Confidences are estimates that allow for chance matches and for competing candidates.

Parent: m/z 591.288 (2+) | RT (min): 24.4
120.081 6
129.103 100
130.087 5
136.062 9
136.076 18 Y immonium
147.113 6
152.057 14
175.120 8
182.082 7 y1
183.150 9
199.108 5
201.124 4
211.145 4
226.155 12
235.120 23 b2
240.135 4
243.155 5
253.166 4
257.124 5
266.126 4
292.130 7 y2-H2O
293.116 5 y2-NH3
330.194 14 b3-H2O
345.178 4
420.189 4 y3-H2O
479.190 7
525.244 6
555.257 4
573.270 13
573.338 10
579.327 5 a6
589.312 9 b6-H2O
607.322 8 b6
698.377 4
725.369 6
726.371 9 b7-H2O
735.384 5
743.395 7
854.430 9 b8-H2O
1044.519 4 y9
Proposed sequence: HPLATSHQQY - high
Modifications: none
Formula: C52H76N16O16
Calculated monoisotopic mass: 1180.5625 Da
Measured neutral mass: 1180.561 Da
Order taken from the database: L3-S6, H7-Q9

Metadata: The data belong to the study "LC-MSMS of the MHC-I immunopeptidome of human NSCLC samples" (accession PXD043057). The specimen is from Homo sapiens. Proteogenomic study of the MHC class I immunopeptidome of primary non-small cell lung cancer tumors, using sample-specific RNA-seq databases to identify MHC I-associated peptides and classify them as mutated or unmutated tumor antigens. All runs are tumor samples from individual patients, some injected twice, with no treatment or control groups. The sample: material: lung tumor tissue; clinical group: non-small cell lung carcinoma; extract: MHC class I immunoprecipitation (W6/32), eluted peptides. Prep note: protease digestion skipped. These spectra were measured on orbitrap.